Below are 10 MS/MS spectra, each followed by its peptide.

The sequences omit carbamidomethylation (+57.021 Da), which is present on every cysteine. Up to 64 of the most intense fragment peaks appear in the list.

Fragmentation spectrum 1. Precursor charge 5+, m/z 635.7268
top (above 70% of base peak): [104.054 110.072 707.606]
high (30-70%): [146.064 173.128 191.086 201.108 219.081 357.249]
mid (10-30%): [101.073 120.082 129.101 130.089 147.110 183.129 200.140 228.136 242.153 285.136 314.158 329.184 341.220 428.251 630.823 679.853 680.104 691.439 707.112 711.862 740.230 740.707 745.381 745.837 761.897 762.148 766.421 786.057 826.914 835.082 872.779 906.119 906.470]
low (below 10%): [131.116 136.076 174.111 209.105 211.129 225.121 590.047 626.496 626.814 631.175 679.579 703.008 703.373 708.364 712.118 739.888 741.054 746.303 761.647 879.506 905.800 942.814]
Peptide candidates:
1. MSIQVLFHATGVTHYSQGNSHLYM[Oxidation]VPLK	0.90
Peak annotations: 357.249 = y(3); 766.421 = y(6); 879.506 = y(7); 745.381 = y(13)^2+; 826.914 = y(14)^2+; 786.057 = y(21)^3+; 835.082 = y(22)^3+; 872.779 = y(23)^3+; 905.800 = y(24)^3+; 219.081 = b(2); 761.897 = b(14)^2+; 130.089 = y(1)-17; 314.158 = b(3)-18; 191.086 = a(2); 329.184 = int. SIQ; 341.220 = int. IQV; 428.251 = int. SIQV; 101.073 = imm Q; 104.054 = imm M; 110.072 = imm H; 120.082 = imm F; 136.076 = imm Y

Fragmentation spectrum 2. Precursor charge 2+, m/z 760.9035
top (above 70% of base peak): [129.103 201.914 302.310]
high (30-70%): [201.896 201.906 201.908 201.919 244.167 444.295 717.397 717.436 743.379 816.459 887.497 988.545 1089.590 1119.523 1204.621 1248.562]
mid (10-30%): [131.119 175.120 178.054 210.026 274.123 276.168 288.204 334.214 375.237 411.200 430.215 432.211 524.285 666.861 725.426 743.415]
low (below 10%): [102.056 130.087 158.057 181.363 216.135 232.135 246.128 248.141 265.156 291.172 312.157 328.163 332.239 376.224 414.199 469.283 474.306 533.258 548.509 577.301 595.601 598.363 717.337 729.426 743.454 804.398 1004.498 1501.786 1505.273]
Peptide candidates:
1. TSKDTTASAVDVGLR	0.99
Peak annotations: 175.120 = y(1); 288.204 = y(2); 444.295 = y(4); 729.426 = y(7); 816.459 = y(8); 887.497 = y(9); 988.545 = y(10); 1089.590 = y(11); 1204.621 = y(12); 666.861 = y(13)^2+; 432.211 = b(4); 533.258 = b(5); 414.199 = b(4)-18

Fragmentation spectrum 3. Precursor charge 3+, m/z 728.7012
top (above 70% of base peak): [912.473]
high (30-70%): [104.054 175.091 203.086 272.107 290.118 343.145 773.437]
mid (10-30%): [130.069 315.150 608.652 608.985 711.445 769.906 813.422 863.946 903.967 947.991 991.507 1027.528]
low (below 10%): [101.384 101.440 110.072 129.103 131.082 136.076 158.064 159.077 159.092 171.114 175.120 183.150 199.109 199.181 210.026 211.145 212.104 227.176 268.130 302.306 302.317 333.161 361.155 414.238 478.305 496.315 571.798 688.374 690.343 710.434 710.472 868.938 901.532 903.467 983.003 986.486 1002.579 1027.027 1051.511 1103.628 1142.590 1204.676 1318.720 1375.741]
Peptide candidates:
1. MASAPTSYGNTTTKPMGLLSR	0.99
Peak annotations: 175.120 = y(1); 773.437 = y(7); 901.532 = y(8); 1002.579 = y(9); 1103.628 = y(10); 1204.676 = y(11); 1318.720 = y(12); 1375.741 = y(13); 688.374 = y(13)^2+; 769.906 = y(14)^2+; 813.422 = y(15)^2+; 863.946 = y(16)^2+; 912.473 = y(17)^2+; 947.991 = y(18)^2+; 991.507 = y(19)^2+; 1027.027 = y(20)^2+; 203.086 = b(2); 290.118 = b(3); 361.155 = b(4); 903.467 = y(17)-18^2+; 903.967 = y(17)-17^2+; 983.003 = y(19)-17^2+; 272.107 = b(3)-18; 343.145 = b(4)-18; 175.091 = a(2); 333.161 = a(4); 131.082 = int. AS-28; 159.077 = int. AS; 171.114 = int. GL; 199.109 = int. PT; 199.181 = int. LL-28; 227.176 = int. LL; 104.054 = imm M; 136.076 = imm Y; 1027.528 = y(20)^2+ 13C

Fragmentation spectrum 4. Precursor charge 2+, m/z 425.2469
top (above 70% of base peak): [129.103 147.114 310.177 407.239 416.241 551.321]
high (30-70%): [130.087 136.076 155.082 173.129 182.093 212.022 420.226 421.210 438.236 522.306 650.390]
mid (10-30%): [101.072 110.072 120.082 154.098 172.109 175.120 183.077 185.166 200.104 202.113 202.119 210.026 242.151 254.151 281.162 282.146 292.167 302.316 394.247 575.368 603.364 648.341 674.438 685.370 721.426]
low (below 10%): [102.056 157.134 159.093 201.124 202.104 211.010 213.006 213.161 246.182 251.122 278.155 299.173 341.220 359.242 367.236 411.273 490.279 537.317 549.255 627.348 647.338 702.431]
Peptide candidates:
1. QAVLQYK	0.99
Peak annotations: 147.114 = y(1); 310.177 = y(2); 438.236 = y(3); 551.321 = y(4); 650.390 = y(5); 721.426 = y(6); 200.104 = b(2); 299.173 = b(3); 129.103 = y(1)-18; 130.087 = y(1)-17; 292.167 = y(2)-18; 420.226 = y(3)-18; 421.210 = y(3)-17; 182.093 = b(2)-18; 183.077 = b(2)-17; 281.162 = b(3)-18; 282.146 = b(3)-17; 394.247 = b(4)-18; 522.306 = b(5)-18; 685.370 = b(6)-18; 101.072 = a(1); 172.109 = a(2); 416.241 = precursor-18^2+; 185.166 = int. VL-28; 213.161 = int. VL; 242.151 = int. LQ; 341.220 = int. VLQ; 136.076 = imm Y

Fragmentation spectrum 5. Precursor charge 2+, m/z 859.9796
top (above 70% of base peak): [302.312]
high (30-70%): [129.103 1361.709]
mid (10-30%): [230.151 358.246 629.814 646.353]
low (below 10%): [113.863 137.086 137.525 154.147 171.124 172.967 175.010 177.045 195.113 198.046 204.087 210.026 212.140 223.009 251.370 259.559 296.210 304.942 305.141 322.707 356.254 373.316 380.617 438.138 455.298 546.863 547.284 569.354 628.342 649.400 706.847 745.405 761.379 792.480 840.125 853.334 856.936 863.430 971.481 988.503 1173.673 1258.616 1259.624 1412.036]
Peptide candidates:
1. KTKPYIQVDVGGGQTK	0.90
Peak annotations: 547.284 = y(6); 646.353 = y(7); 761.379 = y(8); 988.503 = y(10); 1361.709 = y(13); 745.405 = y(14)^2+; 230.151 = b(2); 358.246 = b(3); 455.298 = b(4); 129.103 = y(1)-18; 628.342 = y(7)-18; 971.481 = y(10)-17; 212.140 = b(2)-18

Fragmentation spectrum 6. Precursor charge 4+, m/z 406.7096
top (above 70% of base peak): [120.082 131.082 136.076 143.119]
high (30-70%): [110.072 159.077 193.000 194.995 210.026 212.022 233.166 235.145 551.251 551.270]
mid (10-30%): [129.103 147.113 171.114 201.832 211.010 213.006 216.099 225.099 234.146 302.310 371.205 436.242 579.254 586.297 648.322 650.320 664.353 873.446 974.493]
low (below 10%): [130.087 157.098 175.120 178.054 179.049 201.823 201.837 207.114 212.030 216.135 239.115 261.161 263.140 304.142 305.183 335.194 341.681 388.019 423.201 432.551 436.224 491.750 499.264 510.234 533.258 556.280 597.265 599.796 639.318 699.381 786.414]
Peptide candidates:
1. SAGLPSHTSSISQHSK	0.99
Peak annotations: 147.113 = y(1); 234.146 = y(2); 371.205 = y(3); 499.264 = y(4); 586.297 = y(5); 699.381 = y(6); 786.414 = y(7); 873.446 = y(8); 974.493 = y(9); 556.280 = y(10)^2+; 599.796 = y(11)^2+; 648.322 = y(12)^2+; 432.551 = y(12)^3+; 159.077 = b(2); 216.099 = b(3); 129.103 = y(1)-18; 130.087 = y(1)-17; 216.135 = y(2)-18; 341.681 = y(6)-17^2+; 639.318 = y(12)-18^2+; 131.082 = a(2); 423.201 = int. PSHT; 510.234 = int. PSHTS; 597.265 = int. PSHTSS; 110.072 = imm H

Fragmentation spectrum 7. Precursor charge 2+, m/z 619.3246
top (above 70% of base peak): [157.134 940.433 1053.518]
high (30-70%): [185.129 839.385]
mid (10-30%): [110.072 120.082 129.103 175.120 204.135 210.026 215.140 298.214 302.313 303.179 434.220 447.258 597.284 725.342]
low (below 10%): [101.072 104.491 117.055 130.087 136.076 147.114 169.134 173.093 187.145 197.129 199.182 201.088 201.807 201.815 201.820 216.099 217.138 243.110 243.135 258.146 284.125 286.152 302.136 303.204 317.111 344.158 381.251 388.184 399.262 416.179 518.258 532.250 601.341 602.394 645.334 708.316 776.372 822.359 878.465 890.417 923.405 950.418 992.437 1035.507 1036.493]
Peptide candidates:
1. AILTNQYMQR	0.99
Peak annotations: 175.120 = y(1); 303.179 = y(2); 434.220 = y(3); 597.284 = y(4); 725.342 = y(5); 839.385 = y(6); 940.433 = y(7); 1053.518 = y(8); 185.129 = b(2); 298.214 = b(3); 399.262 = b(4); 286.152 = y(2)-17; 708.316 = y(5)-17; 822.359 = y(6)-17; 923.405 = y(7)-17; 1035.507 = y(8)-18; 1036.493 = y(8)-17; 518.258 = y(8)-18^2+; 381.251 = b(4)-18; 157.134 = a(2); 187.145 = int. LT-28; 197.129 = int. LT-18; 215.140 = int. LT; 216.099 = int. TN; 243.110 = int. NQ; 344.158 = int. TNQ; 101.072 = imm Q; 136.076 = imm Y

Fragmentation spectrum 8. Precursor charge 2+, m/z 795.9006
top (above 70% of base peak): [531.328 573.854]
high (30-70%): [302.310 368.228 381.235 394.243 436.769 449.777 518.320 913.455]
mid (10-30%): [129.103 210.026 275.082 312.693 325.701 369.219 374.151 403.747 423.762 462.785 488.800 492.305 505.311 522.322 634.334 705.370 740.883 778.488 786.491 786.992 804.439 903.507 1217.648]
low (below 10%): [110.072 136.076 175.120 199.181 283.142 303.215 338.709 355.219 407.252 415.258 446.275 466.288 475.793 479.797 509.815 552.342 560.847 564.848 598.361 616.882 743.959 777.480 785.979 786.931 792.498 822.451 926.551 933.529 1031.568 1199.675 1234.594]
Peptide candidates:
1. NCVWQVVAPAQYR	0.99
Peak annotations: 175.120 = y(1); 634.334 = y(5); 705.370 = y(6); 804.439 = y(7); 903.507 = y(8); 1031.568 = y(9); 1217.648 = y(10); 275.082 = b(2); 374.151 = b(3); 136.076 = imm Y

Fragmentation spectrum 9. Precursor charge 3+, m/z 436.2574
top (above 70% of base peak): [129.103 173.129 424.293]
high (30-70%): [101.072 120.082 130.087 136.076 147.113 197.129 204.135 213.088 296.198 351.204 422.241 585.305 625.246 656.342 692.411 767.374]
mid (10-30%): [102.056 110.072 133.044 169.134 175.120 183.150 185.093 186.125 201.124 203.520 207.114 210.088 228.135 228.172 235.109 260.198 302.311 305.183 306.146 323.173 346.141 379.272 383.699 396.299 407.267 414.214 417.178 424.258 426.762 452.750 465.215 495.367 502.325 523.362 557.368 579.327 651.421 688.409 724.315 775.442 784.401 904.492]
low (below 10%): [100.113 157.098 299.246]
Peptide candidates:
1. KVPVVQAYAFGK	0.99
Peak annotations: 147.113 = y(1); 204.135 = y(2); 351.204 = y(3); 422.241 = y(4); 585.305 = y(5); 656.342 = y(6); 784.401 = y(7); 228.172 = b(2); 424.293 = b(4); 523.362 = b(5); 651.421 = b(6); 129.103 = y(1)-18; 130.087 = y(1)-17; 186.125 = y(2)-18; 767.374 = y(7)-17; 407.267 = b(4)-17; 396.299 = a(4); 495.367 = a(5); 296.198 = int. VPV; 306.146 = int. AYA; 424.258 = int. PVVQ; 101.072 = imm Q; 120.082 = imm F; 136.076 = imm Y

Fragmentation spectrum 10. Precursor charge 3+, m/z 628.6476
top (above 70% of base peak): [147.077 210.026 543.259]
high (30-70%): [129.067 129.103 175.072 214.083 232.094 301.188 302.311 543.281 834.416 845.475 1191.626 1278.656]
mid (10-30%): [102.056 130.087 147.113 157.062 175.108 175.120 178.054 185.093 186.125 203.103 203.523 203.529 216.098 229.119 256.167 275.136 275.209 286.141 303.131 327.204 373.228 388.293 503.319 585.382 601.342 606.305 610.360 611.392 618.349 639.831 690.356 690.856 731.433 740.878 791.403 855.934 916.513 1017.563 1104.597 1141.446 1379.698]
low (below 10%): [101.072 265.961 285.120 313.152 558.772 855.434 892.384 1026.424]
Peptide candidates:
1. SSGATTTSSSTANIDDLKK	0.99
Peak annotations: 147.113 = y(1); 275.209 = y(2); 388.293 = y(3); 503.319 = y(4); 618.349 = y(5); 731.433 = y(6); 845.475 = y(7); 916.513 = y(8); 1017.563 = y(9); 1104.597 = y(10); 1191.626 = y(11); 1278.656 = y(12); 639.831 = y(12)^2+; 1379.698 = y(13); 690.356 = y(13)^2+; 740.878 = y(14)^2+; 791.403 = y(15)^2+; 855.434 = y(17)^2+; 175.072 = b(2); 232.094 = b(3); 303.131 = b(4); 129.103 = y(1)-18; 130.087 = y(1)-17; 157.062 = b(2)-18; 214.083 = b(3)-18; 285.120 = b(4)-18; 147.077 = a(2); 275.136 = a(4); 101.072 = int. GA-28; 129.067 = int. GA; 175.108 = int. TT-28; 185.093 = int. TT-18; 203.103 = int. TT; 216.098 = int. SGA; 229.119 = int. ID; 690.856 = y(13)^2+ 13C; 855.934 = y(17)^2+ 13C

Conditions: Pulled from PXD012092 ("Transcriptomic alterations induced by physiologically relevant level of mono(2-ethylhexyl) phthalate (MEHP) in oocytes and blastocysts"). This one is from Bos taurus. Sample details: material: in vitro matured oocytes (pool of 200). Proteins were subjected to digestion with trypsin. Source instrument: Q Exactive.